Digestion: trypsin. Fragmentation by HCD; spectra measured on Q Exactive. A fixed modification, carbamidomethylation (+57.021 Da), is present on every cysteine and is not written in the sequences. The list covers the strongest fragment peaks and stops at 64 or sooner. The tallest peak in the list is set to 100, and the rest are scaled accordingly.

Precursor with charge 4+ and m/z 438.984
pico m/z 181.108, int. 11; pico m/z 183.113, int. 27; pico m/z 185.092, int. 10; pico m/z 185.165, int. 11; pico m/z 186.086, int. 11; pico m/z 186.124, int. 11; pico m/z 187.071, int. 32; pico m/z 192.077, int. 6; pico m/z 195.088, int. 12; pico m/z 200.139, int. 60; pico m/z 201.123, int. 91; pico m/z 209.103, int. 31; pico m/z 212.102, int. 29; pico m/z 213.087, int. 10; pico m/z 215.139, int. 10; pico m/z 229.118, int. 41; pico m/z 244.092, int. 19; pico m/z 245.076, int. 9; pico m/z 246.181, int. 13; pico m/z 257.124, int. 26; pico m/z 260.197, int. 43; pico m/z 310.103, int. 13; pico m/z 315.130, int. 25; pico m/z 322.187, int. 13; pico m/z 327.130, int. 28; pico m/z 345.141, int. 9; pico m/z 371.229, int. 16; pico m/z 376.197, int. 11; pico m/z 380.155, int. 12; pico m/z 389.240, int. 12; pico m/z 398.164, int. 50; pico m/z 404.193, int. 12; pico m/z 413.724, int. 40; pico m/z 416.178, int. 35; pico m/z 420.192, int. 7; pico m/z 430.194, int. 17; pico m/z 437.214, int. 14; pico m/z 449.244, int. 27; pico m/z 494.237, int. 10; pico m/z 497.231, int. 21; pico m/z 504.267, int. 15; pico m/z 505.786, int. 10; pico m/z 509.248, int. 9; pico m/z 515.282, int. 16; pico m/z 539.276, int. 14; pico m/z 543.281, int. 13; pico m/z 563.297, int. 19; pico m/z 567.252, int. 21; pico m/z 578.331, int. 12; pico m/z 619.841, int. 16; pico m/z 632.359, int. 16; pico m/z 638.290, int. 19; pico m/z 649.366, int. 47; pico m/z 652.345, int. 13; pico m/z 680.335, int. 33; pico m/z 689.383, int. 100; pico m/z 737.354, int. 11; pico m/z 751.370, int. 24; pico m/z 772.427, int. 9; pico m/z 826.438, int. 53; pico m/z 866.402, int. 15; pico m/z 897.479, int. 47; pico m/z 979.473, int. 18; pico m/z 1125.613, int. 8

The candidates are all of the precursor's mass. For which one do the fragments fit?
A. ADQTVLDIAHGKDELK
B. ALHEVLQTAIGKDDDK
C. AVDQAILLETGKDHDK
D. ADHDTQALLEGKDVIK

A
Matched ions (b and y): 15 for A, 1 for B, 0 for C and 2 for D.

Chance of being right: 99%
Identified fragments: int AH-CO = 181.11 | int TV-H2O = 183.11 | int GK = 186.12 | b2+ = 187.07 | int HG = 195.09 | int TV = 201.12 | int AH = 209.10 | int LD = 229.12 | int DQ = 244.09 | int DE = 245.08 | y2+ = 260.20 | b3+ = 315.13 | int IAH = 322.19 | int DQT-H2O = 327.13 | int DQT = 345.14 | y3-H2O+ = 371.23 | y3+ = 389.24 | b4-H2O+ = 398.16 | y7++ = 413.72 | b4+ = 416.18 | int GKDE = 430.19 | int DIAH = 437.21 | y8++ = 449.24 | b5-H2O+ = 497.23 | y4+ = 504.27 | y9++ = 505.79 | y10++ = 563.30 | y11++ = 619.84 | y5+ = 632.36 | y6+ = 689.38 | y7+ = 826.44 | y8+ = 897.48